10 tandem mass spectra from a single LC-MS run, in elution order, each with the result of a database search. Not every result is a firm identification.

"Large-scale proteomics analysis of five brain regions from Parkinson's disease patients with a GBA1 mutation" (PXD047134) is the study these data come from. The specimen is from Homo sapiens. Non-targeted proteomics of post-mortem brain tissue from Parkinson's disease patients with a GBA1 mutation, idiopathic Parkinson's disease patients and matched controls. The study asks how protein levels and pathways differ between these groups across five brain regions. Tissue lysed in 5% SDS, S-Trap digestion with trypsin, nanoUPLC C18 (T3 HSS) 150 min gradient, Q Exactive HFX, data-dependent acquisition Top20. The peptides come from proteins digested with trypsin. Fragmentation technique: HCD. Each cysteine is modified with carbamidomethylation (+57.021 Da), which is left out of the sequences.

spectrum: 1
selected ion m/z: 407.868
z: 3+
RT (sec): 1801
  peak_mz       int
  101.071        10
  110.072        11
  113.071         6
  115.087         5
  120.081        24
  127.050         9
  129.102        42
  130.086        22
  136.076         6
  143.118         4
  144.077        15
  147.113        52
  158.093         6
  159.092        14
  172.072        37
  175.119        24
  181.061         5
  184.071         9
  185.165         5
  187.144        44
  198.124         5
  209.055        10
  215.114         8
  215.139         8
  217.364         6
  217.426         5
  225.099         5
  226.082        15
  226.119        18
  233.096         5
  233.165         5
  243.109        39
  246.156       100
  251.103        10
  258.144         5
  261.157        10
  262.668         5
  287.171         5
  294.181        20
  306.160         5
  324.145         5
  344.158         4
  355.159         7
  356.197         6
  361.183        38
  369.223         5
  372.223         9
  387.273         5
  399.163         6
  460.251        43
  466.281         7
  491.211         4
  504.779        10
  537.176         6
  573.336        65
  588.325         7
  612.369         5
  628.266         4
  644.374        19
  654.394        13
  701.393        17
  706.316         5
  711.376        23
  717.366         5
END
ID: KSTQAGDDLMR (confidence 0.90)
Assignments: 101.071 -> imm Q | 158.093 -> y1-NH3 | 159.092 -> b3++ | 175.119 -> y1 | 198.124 -> b2-H2O | 306.160 -> y2 | 706.316 -> y6

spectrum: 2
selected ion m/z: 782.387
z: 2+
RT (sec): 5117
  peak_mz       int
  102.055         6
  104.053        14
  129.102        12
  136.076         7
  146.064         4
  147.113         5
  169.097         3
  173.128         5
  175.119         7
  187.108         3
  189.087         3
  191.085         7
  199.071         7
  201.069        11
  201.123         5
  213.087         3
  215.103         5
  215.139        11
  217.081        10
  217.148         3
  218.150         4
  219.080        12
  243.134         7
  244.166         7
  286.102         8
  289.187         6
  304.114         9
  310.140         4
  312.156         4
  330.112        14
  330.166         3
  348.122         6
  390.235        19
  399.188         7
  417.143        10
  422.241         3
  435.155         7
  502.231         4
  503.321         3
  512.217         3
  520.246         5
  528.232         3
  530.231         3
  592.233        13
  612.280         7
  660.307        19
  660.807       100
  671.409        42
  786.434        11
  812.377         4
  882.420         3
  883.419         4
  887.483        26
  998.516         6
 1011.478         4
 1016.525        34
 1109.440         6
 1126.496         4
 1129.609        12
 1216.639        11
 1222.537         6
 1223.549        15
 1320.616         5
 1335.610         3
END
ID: MSESLETDPAITAAK (confidence 0.99)
Assignments: 102.055 -> imm E | 104.053 -> imm M | 129.102 -> y1-H2O | 147.113 -> y1 | 169.097 -> int PA | 189.087 -> int SE-CO | 191.085 -> a2 | 199.071 -> int SE-H2O | 201.069 -> b2-H2O | 201.123 -> y2-NH3 | 213.087 -> int DP | 215.139 -> int IT | 217.081 -> int SE | 218.150 -> y2 | 219.080 -> b2 | 243.134 -> int LE | 286.102 -> int SES-H2O | 289.187 -> y3 | 304.114 -> int SES | 312.156 -> int ESL-H2O | 330.112 -> b3-H2O | 330.166 -> int ESL | 348.122 -> b3 | 390.235 -> y4 | 417.143 -> b4-H2O | 435.155 -> b4 | 503.321 -> y5 | 530.231 -> b5-H2O | 671.409 -> y7 | 786.434 -> y8 | 887.483 -> y9 | 998.516 -> y10-H2O | 1016.525 -> y10 | 1129.609 -> y11 | 1216.639 -> y12

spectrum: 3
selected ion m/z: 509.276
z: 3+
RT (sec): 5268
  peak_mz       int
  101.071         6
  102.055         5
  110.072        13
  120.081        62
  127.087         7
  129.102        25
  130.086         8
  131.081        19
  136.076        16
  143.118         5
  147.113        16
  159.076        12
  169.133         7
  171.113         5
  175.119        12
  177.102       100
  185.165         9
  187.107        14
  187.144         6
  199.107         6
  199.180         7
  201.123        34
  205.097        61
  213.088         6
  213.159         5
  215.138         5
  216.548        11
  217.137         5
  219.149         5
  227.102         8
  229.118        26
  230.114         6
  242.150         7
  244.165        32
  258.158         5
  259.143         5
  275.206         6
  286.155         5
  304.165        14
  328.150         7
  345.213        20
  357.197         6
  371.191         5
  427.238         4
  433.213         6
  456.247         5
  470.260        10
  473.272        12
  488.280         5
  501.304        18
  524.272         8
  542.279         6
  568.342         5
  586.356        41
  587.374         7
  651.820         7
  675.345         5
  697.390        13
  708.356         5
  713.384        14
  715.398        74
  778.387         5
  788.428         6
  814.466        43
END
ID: SAPETLTLPDPEKK (confidence 0.90)
Assignments: 102.055 -> imm E | 129.102 -> y1-H2O | 130.086 -> y1-NH3 | 131.081 -> a2 | 147.113 -> y1 | 159.076 -> b2 | 242.150 -> y4-H2O++ | 275.206 -> y2 | 357.197 -> y6++ | 501.304 -> y4 | 713.384 -> y6
Looks chimeric with: GFVEIQTPK, charge 2, m/z 509.78; its peaks: 205.097 -> b2 | 244.165 -> y2 | 304.165 -> b3 | 345.213 -> y3 | 473.272 -> y4 | 586.356 -> y5 | 715.398 -> y6 | 814.466 -> y7

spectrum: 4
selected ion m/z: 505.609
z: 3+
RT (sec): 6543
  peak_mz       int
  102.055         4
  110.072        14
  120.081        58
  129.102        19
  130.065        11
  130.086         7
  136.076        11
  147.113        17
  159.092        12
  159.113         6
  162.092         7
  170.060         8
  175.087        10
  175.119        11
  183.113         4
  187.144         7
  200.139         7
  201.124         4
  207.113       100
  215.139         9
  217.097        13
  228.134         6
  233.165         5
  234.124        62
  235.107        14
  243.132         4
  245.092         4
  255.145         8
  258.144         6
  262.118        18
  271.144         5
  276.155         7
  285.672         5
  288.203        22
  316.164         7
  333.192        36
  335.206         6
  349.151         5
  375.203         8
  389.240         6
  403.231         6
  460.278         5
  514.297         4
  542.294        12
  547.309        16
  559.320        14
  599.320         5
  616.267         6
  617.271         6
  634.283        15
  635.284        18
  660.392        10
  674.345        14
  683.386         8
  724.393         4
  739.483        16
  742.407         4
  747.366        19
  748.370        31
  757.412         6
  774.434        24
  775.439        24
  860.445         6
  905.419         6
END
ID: TLGELLDTGTELPR (confidence 0.90)
Assignments: 102.055 -> imm E | 175.119 -> y1 | 187.144 -> a2 | 215.139 -> b2 | 255.145 -> y2-NH3 | 514.297 -> b5 | 724.393 -> b7-H2O | 742.407 -> b7
Looks chimeric with: SFNLSALEK, charge 2, m/z 504.77; its peaks: 147.113 -> y1 | 235.107 -> b2 | 276.155 -> y2 | 349.151 -> b3 | 389.240 -> y3 | 460.278 -> y4 | 547.309 -> y5 | 660.392 -> y6 | 774.434 -> y7

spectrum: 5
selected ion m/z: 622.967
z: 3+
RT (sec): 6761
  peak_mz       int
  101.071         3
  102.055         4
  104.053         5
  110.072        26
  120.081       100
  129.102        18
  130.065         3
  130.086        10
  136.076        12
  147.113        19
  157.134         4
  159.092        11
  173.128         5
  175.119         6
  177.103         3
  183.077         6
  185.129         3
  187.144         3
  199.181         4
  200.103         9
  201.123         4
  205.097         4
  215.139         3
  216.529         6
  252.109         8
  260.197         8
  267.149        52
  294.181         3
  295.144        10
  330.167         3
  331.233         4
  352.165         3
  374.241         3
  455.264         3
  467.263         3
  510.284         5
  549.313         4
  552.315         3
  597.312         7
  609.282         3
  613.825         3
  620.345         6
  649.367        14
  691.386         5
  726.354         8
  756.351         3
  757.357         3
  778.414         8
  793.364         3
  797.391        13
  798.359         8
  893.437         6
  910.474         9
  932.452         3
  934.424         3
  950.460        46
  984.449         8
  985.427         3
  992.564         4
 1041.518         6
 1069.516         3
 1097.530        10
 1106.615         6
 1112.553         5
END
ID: AQTSYGFAMLAESPHTR (confidence 0.99)
Assignments: 101.071 -> imm Q | 102.055 -> imm E | 104.053 -> imm M | 110.072 -> imm H | 120.081 -> imm F | 136.076 -> imm Y | 175.119 -> y1 | 183.077 -> b2-NH3 | 200.103 -> b2 | 510.284 -> y4 | 597.312 -> y5 | 726.354 -> y6 | 797.391 -> y7 | 910.474 -> y8 | 1041.518 -> y9 | 1112.553 -> y10
Looks chimeric with: FFGDSAASMAIK, charge 2, m/z 622.80; its peaks: 147.113 -> y1 | 260.197 -> y2 | 295.144 -> b2 | 331.233 -> y3 | 352.165 -> b3 | 620.345 -> y6 | 691.386 -> y7 | 778.414 -> y8 | 893.437 -> y9 | 950.460 -> y10 | 1097.530 -> y11

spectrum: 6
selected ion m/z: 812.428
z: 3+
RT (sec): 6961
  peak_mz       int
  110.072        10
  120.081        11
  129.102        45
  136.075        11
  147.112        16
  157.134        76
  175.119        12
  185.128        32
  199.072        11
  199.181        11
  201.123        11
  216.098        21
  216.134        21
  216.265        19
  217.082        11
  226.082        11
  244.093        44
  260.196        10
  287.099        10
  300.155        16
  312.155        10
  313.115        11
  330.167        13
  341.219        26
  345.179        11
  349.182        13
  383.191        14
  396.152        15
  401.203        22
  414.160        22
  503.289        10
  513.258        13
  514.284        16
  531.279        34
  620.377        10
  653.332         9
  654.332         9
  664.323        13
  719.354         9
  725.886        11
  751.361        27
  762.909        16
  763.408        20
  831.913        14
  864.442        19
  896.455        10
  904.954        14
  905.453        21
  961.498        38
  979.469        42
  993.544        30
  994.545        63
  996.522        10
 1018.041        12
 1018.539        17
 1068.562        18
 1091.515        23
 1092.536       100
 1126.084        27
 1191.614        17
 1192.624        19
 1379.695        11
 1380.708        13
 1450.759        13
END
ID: ALDTLLEQTPKEDDEHQVIIK (confidence 0.90)
Assignments: 110.072 -> imm H | 129.102 -> y1-H2O | 147.112 -> y1 | 157.134 -> a2 | 185.128 -> b2 | 260.196 -> y2 | 300.155 -> b3 | 312.155 -> int LDT-H2O | 330.167 -> int LDT | 341.219 -> int QVI | 383.191 -> b4-H2O | 401.203 -> b4 | 514.284 -> b5 | 719.354 -> b13-NH3++ | 725.886 -> y12++ | 831.913 -> y14-NH3++ | 904.954 -> y15++ | 905.453 -> y15++ isotope | 961.498 -> y16++ | 1018.041 -> y17++ | 1018.539 -> y17++ isotope | 1068.562 -> y18++ | 1126.084 -> y19++ | 1450.759 -> y12

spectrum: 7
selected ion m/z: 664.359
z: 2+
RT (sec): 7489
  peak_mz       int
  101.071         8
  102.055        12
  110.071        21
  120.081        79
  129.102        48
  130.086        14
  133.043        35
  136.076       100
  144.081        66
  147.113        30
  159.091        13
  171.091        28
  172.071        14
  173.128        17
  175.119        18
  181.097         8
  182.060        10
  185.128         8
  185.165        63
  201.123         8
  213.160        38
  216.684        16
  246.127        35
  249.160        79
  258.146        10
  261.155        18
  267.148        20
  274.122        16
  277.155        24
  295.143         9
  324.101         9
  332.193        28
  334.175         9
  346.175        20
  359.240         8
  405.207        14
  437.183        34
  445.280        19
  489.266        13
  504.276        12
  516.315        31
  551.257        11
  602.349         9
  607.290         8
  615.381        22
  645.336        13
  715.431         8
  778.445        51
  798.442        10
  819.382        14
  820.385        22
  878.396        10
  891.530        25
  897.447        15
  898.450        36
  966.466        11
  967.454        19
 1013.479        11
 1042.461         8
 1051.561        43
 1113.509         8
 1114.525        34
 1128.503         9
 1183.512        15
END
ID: LYCIYVAIGQK (confidence 0.99)
Assignments: 101.071 -> imm Q | 129.102 -> y1-H2O | 130.086 -> y1-NH3 | 133.043 -> imm C(cam) | 136.076 -> imm Y | 147.113 -> y1 | 249.160 -> a2 | 258.146 -> y2-NH3 | 277.155 -> b2 | 332.193 -> y3 | 334.175 -> int YVA | 437.183 -> b3 | 445.280 -> y4 | 516.315 -> y5 | 615.381 -> y6 | 778.445 -> y7 | 891.530 -> y8 | 1051.561 -> y9

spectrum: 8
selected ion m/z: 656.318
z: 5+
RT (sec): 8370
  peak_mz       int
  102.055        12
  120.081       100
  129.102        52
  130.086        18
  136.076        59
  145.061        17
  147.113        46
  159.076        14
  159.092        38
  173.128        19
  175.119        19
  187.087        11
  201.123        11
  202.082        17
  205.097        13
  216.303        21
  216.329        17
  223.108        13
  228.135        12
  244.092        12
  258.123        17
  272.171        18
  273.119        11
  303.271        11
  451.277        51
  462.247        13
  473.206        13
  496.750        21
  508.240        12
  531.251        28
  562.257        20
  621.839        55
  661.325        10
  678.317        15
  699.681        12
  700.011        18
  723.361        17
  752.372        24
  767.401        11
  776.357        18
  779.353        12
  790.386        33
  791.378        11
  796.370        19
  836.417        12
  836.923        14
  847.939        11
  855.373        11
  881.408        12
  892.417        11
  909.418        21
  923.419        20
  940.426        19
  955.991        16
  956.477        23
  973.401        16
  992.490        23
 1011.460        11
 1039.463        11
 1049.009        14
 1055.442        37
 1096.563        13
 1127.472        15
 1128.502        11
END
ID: SGSYLNSSINSAWSEHSLDPEDIRDELKK (confidence 0.90)
Assignments: 102.055 -> imm E | 129.102 -> y1-H2O | 130.086 -> y1-NH3 | 136.076 -> imm Y | 145.061 -> b2 | 147.113 -> y1 | 159.092 -> imm W | 273.119 -> int NSA | 451.277 -> y7++ | 508.240 -> b5 | 621.839 -> y10++ | 699.681 -> y17+++ | 700.011 -> y17+++ isotope | 723.361 -> y18+++ | 752.372 -> y19+++ | 790.386 -> y20+++ | 847.939 -> y14++ | 1049.009 -> y17++

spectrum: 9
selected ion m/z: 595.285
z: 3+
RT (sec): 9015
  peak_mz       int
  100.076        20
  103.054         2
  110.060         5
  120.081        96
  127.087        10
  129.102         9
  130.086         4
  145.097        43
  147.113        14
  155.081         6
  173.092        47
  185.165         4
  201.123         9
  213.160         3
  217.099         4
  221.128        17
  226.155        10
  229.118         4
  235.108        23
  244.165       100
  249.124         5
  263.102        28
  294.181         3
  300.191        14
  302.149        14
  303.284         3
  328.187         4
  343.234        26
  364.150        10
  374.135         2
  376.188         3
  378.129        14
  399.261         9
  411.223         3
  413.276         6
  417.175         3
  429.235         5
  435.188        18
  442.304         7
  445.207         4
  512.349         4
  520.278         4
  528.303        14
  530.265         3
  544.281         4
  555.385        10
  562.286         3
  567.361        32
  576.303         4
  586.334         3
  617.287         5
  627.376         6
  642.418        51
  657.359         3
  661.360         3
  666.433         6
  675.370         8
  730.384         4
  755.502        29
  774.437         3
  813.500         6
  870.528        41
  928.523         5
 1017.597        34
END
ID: VIDIFDTDGNGEVDFK (confidence 0.90)
Assignments: 120.081 -> imm F | 129.102 -> y1-H2O | 130.086 -> y1-NH3 | 147.113 -> y1 | 185.165 -> a2 | 213.160 -> b2 | 294.181 -> y2 | 300.191 -> a3 | 328.187 -> b3
Looks chimeric with: ATFDISLVVPK, charge 2, m/z 595.35; its peaks: 173.092 -> b2 | 244.165 -> y2 | 343.234 -> y3 | 435.188 -> b4 | 442.304 -> y4 | 555.385 -> y5 | 642.418 -> y6 | 755.502 -> y7 | 870.528 -> y8 | 1017.597 -> y9

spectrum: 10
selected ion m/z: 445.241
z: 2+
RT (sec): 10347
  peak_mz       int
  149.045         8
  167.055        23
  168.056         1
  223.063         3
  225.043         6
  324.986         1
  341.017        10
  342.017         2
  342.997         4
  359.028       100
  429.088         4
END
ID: QLNQTTGK (confidence 0.60)
Assignments: -